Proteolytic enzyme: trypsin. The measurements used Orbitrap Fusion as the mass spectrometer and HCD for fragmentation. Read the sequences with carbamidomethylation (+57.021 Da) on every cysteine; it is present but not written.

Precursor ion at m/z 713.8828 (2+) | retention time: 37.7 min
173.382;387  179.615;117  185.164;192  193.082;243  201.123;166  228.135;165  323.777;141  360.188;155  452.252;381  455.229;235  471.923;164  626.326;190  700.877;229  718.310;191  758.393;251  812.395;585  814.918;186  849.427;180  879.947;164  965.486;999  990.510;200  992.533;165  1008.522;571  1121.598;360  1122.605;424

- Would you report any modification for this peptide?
  None.

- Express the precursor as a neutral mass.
  First m/z − 1.00728, then × 2: 1425.751 Da.

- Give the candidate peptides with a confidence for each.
  EHLFVDAPVIISS
Chance of being right: 99%

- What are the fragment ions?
  193.082 = y2, 455.229 = b8++, 626.326 = b5, 812.395 = b7, 990.510 = b9-H2O, 1008.522 = b9, 1121.598 = b10, 1122.605 = b10 13C